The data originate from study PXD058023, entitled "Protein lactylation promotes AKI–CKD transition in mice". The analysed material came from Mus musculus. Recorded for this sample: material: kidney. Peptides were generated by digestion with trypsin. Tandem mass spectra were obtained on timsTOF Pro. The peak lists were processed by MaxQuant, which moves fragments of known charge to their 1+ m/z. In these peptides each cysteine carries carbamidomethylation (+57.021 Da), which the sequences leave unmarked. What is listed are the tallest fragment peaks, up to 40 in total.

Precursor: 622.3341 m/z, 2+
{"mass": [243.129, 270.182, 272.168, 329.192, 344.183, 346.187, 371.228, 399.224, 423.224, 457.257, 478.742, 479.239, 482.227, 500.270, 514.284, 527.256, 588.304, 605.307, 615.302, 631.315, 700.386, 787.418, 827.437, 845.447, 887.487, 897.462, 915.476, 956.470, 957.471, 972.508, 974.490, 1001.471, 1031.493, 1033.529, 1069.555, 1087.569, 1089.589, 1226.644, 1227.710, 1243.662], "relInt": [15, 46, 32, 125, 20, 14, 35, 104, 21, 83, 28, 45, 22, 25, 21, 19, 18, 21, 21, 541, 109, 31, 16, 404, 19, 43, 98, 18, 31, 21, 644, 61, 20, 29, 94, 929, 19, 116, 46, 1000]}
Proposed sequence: GVIEK(hib)SSQGPR
Confidence in the match: 90%
Precursor mass error: -2.5 ppm; Matched intensity: 91%; Taxon: Mus musculus; Measured neutral mass: 1242.654 Da; Stretches of unproven order: G1-V2
What each peak is: 270.182 (b3); 272.168 (y2); 329.192 (y3); 344.183 (internal EK(hib)); 371.228 (a4); 399.224 (b4); 423.224 (y7++); 457.257 (y4); 478.742 (y8-H2O++); 479.239 (y8-NH3++); 527.256 (y5-NH3); 631.315 (y6); 700.386 (b6); 787.418 (b7); 827.437 (y7-H2O); 845.447 (y7); 887.487 (a8); 897.462 (b8-H2O); 915.476 (b8); 956.470 (y8-H2O); 957.471 (y8-NH3); 972.508 (b9); 974.490 (y8); 1069.555 (b10); 1087.569 (y9); 1243.662 (parent)